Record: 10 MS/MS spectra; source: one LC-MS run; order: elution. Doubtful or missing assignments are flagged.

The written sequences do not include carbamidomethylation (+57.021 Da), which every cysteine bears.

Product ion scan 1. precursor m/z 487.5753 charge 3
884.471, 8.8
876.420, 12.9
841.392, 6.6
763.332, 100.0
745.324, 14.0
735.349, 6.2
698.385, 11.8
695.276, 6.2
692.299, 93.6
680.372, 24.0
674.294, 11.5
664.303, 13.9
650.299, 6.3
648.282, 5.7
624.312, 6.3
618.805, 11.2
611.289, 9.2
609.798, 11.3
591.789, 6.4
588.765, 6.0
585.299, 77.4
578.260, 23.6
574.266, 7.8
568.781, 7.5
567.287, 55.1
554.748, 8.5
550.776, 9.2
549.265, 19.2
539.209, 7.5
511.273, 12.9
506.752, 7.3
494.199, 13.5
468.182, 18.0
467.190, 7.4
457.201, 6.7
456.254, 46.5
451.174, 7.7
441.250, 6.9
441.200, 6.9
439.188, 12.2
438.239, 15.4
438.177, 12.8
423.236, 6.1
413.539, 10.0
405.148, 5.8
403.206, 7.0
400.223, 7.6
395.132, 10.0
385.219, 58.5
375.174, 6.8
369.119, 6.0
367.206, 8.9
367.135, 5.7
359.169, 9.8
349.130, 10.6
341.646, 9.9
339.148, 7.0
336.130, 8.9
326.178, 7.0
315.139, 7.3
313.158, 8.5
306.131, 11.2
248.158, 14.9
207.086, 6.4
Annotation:
248.158,y2 +TK
385.219,y3 +H
456.254,y4 +A
585.299,y5 +E
698.385,y6 +L
609.798,y11++
441.200,b4
578.260,b5 +H
692.299,b6 +N
763.332,b7 +A
876.420,b8 +L
367.206,y3-H2O
438.239,y4-H2O
567.287,y5-H2O
680.372,y6-H2O
674.294,b6-H2O
745.324,b7-H2O
664.303,a6
336.130,T(-h2o)DH internal
367.135,DHN internal
Best match: ELT(-h2o)DHNALEAHTK
Estimated probability: 50%
Lower-ranked matches: ELTD(-h2o)HNALEAHTK [25%]; E(-h2o)LTDHNALEAHTK [10%]; something else [15%]
Protein: Predicted Fe2+/Mn2+ transporter, VIT1/CCC1 family (SAMN05444388_12513, A0A1M5W8G7) | Location: 117-129

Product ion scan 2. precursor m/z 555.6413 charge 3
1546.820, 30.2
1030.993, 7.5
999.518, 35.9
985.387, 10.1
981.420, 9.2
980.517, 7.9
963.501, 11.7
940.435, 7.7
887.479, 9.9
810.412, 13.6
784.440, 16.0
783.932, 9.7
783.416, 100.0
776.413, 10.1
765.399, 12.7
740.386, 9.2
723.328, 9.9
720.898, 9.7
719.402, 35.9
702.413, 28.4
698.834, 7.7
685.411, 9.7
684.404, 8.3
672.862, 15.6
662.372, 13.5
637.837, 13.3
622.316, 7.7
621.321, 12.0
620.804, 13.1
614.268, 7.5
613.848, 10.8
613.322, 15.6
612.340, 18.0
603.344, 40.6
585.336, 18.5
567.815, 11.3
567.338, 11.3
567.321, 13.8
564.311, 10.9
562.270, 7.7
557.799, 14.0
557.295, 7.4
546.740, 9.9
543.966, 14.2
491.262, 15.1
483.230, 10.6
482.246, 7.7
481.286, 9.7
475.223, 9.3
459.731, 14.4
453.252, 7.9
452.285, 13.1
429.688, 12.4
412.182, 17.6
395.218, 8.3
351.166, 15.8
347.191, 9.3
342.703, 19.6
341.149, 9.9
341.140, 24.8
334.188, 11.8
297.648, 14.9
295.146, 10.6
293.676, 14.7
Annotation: none made
Best match: unknown

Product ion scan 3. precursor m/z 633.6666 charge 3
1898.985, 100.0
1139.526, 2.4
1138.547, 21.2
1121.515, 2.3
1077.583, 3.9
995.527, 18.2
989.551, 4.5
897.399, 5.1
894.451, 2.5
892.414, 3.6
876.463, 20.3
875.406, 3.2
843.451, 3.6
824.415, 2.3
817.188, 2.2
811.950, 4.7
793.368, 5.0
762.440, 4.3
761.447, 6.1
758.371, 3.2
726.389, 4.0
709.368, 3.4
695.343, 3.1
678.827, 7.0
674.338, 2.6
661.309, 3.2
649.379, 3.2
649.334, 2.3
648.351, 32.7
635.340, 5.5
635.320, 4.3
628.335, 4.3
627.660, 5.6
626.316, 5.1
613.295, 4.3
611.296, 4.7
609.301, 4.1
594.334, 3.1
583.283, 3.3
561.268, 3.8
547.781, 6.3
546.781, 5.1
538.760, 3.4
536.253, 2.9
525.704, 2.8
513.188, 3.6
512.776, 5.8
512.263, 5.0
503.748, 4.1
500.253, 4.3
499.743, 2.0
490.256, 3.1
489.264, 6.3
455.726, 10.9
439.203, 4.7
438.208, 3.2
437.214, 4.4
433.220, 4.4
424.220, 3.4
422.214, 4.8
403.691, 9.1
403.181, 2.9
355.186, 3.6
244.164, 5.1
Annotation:
648.351,y6
761.447,y7 +I
876.463,y8 +D
989.551,y9 +L
594.334,b5
709.368,b6 +D
355.186,b6++
455.726,b8++ +NS
512.263,b9++ +L
1138.547,b10 +D
626.316,b11++ +I
403.691,b7-NH3++
892.414,b8-H2O
503.748,b9-NH3++
1121.515,b10-NH3
561.268,b10-NH3++
627.660,p-H2O+++
1898.985,p
403.181,SVSE internal
Best match: TNIKHDNSLDISVSEVK
Estimated probability: 90%
Lower-ranked matches: none in contention
Monoisotopic mass: 1897.9745 Da | Protein: Adhesin domain-containing protein (SAMN05444388_115105, A0A1M5V2C2) | Location: 304-320

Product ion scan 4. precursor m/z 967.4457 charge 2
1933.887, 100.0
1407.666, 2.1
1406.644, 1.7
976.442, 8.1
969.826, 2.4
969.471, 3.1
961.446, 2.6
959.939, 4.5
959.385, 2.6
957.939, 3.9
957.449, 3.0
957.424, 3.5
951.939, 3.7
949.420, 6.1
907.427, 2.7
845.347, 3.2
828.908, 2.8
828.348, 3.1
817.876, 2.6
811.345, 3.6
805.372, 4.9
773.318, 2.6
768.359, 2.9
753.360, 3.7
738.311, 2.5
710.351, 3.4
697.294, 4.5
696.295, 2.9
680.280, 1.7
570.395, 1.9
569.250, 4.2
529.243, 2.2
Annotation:
569.250,y5
805.372,y7 +HV
976.442,y9 +GN
1406.644,y13
817.876,y15++ +LD
845.347,b8
696.295,b7-H2O
Best match: NANLDN(deam)AMIGNHVSYDGK
Estimated probability: 50%
Lower-ranked matches: NANLDNAMIGNHVSYDGK picked at isotope +1 [20%]; something else [30%]

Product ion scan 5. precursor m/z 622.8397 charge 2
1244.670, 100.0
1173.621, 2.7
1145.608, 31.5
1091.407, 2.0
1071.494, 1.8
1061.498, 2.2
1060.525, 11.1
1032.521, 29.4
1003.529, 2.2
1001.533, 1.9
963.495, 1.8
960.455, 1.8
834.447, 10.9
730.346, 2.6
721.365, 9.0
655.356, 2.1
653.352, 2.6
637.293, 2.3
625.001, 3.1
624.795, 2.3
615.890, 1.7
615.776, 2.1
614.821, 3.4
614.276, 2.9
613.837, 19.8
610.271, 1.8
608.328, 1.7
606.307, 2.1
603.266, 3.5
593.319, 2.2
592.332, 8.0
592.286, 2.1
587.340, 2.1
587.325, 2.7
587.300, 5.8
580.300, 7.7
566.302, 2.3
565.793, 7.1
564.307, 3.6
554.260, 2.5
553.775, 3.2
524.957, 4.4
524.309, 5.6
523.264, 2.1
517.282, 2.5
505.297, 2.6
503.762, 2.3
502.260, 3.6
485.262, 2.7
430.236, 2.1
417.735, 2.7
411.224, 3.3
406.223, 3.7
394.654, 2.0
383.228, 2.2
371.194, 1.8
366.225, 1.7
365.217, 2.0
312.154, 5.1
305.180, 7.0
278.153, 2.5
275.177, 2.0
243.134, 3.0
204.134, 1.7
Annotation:
204.134,y2 +GK
305.180,y3 +T
406.223,y4 +T
505.297,y5 +V
592.332,y6 +S
721.365,y7 +E
834.447,y8 +L
417.735,y8++
963.495,y9 +E
1032.521,y10 +S(-h2o)
1145.608,y11 +L
411.224,b4
524.309,b5 +L
653.352,b6 +E
564.307,y11-H2O++
383.228,a4
613.837,p-H2O++
1244.670,p
312.154,LS(-h2o)E internal
Best match: VLS(-h2o)ELESVTTGK
Estimated probability: 85%
Lower-ranked matches: something else [15%]
Monoisotopic mass: 1243.6660 Da

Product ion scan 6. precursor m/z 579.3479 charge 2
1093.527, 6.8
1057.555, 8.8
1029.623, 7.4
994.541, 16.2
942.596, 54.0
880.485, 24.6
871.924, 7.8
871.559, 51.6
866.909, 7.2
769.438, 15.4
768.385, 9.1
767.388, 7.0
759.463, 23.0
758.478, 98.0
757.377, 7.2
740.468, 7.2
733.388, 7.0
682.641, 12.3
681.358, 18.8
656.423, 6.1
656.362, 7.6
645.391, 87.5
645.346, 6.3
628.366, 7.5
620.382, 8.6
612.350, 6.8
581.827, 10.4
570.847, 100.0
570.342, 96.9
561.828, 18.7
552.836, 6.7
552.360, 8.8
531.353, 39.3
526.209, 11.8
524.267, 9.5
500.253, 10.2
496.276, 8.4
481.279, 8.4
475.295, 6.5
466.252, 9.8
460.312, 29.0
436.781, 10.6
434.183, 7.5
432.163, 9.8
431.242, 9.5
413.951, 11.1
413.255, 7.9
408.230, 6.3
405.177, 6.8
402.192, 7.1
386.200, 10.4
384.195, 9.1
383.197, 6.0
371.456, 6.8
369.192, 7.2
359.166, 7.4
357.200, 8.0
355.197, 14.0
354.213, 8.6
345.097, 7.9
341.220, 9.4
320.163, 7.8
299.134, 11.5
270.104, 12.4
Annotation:
460.312,y4
531.353,y5 +A
645.391,y6 +N
758.478,y7 +L
871.559,y8 +L
942.596,y9 +A
1029.623,y10 +S
628.366,y6-NH3
740.468,y7-H2O
270.104,b3-NH3
496.276,b5-NH3
681.358,b7-NH3
768.385,b8-NH3
880.485,b9-H2O
570.342,p-H2O++
341.220,LLN internal
386.200,LNAS internal
570.847,p-H2O++ 13C
Best match: QSALLNASILK
Estimated probability: 99%
Lower-ranked matches: none in contention
Monoisotopic mass: 1156.6816 Da

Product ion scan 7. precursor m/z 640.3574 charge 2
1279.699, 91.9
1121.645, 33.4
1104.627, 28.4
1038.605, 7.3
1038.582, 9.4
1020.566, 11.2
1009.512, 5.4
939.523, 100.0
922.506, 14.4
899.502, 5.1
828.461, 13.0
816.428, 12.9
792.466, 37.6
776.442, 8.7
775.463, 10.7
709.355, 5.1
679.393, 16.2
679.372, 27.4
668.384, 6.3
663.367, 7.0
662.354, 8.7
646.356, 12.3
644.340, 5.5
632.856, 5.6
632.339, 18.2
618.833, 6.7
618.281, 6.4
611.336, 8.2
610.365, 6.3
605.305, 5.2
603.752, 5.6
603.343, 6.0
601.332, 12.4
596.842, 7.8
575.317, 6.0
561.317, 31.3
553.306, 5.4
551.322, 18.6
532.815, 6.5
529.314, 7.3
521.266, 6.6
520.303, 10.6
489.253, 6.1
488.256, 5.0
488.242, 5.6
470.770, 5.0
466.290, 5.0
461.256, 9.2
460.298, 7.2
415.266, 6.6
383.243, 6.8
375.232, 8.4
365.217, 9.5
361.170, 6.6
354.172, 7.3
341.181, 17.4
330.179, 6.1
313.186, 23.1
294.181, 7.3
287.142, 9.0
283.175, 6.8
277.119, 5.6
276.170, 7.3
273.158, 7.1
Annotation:
294.181,y2 +FK
365.217,y3 +A
551.322,y5 +SV
679.372,y6 +Q
792.466,y7 +L
939.523,y8 +F
1038.605,y9 +V
1121.645,y10 +T(-h2o)
561.317,y10++
596.842,y11++ +A
341.181,b4
488.256,b5 +F
601.332,b6 +L
816.428,b8 +QS
276.170,y2-H2O
662.354,y6-NH3
922.506,y8-NH3
461.256,y8-H2O++
1104.627,y10-NH3
313.186,a4
1279.699,p
330.179,T(-h2o)VF internal
Best match: SAT(-h2o)VFLQSVAFK
Estimated probability: 90%
Lower-ranked matches: none in contention
Monoisotopic mass: 1278.6972 Da

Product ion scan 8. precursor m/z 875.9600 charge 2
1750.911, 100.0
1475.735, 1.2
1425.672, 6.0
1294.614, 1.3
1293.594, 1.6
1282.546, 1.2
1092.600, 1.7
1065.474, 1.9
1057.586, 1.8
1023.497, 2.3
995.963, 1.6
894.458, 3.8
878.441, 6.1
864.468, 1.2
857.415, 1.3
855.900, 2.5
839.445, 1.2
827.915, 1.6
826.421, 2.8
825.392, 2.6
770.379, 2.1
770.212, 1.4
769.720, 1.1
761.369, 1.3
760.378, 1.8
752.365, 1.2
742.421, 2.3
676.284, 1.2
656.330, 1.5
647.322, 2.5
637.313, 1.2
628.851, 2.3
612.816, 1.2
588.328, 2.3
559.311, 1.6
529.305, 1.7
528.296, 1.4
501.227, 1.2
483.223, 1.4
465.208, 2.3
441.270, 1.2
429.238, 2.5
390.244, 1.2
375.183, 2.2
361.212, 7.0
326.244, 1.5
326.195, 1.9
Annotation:
361.212,y3 +DVK
637.313,y5 +FE
894.458,y7 +KE
1023.497,y8 +E
1425.672,y12
826.421,y14++ +LL
326.244,b3 +VLL
441.270,b4 +N(deam)
528.296,b5 +S
647.322,y11-NH3++
761.369,y13-NH3++
839.445,b8-H2O
1750.911,p
Best match: VLLN(deam)SSIEKEFEDVK
Estimated probability: 98%
Lower-ranked matches: none in contention
Monoisotopic mass: 1749.9036 Da | Protein: UspA domain protein (Fjoh_3232, A5FEX1) | Location: 200-214

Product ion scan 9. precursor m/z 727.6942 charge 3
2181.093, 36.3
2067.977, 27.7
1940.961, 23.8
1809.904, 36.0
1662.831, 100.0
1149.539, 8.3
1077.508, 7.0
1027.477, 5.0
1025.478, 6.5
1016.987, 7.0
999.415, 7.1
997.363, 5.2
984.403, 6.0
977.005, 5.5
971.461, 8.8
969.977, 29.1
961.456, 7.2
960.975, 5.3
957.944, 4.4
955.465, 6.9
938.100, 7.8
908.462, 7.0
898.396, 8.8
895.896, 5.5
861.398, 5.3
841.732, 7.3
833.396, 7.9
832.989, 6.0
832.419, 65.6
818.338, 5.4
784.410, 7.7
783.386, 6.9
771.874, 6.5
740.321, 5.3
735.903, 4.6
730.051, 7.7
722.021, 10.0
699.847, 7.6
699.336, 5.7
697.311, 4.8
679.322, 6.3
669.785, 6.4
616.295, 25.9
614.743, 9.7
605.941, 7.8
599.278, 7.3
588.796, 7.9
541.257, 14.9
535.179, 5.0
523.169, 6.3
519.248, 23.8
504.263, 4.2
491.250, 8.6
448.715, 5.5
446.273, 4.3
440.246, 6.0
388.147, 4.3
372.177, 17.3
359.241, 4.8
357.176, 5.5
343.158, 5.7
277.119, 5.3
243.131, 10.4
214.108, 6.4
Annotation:
699.336,y10++
783.386,y12++ +PA
1662.831,y13 +P
1809.904,y14 +F
969.977,y15++ +E
2067.977,y16 +E
243.131,b2 +LE
372.177,b3 +E
519.248,b4 +F
616.295,b5 +P
960.975,y15-H2O++
961.456,y15-NH3++
1025.478,y16-H2O++
679.322,b11-NH3++
491.250,a4
722.021,p-NH3+++
277.119,EF internal
357.176,ENL internal
Best match: LEEFPPAWKEFENLFER
Estimated probability: 70%
Lower-ranked matches: something else [30%]

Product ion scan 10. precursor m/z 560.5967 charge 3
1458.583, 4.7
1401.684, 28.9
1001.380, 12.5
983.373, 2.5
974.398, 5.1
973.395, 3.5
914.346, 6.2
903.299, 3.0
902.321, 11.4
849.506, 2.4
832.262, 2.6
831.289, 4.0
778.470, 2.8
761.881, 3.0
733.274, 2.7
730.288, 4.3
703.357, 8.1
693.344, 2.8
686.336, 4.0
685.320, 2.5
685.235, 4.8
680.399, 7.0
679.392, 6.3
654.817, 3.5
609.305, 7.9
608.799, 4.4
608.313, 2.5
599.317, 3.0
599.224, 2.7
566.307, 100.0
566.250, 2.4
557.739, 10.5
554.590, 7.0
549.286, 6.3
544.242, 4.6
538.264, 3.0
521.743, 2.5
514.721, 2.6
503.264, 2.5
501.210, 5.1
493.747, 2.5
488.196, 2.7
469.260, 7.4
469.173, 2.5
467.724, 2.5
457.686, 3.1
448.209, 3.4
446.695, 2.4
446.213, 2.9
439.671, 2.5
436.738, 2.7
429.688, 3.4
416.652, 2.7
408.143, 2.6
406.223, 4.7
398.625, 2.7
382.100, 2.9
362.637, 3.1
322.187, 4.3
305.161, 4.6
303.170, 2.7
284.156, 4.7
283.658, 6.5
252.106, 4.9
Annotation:
322.187,y2 +FR
469.260,y3 +F
566.307,y4 +P
283.658,y4++
679.392,y5 +L
778.470,y6 +V
849.506,y7 +A
608.313,y11++
1401.684,y12 +W
831.289,b7
902.321,b8 +A
1001.380,b9 +V
305.161,y2-NH3
549.286,y4-NH3
599.317,y11-H2O++
983.373,b9-H2O
554.590,p-H2O+++
Best match: DYWAASDAVLPFFR with a sodium ion in place of a proton (+21.982 Da) (unlocalised)
Estimated probability: 90%
Lower-ranked matches: none in contention
Protein: TonB-linked outer membrane protein, SusC/RagA family (SAMN05444388_102376, A0A1M5J463) | Location: 953-966

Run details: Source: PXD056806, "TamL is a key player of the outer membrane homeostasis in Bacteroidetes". The sample material stems from Flavobacterium johnsoniae. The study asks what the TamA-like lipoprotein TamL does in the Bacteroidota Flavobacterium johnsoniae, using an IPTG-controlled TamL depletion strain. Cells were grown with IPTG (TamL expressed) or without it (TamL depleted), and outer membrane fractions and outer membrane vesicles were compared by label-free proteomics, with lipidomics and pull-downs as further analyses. Outer membrane or OMV proteins digested by FASP with trypsin; nanoLC (C18 Aurora 25 cm, 60 min gradient) on timsTOF Pro with DDA-PASEF. Recorded for this sample: medium: CYE medium. The protease used was trypsin. Recorded on timsTOF Pro.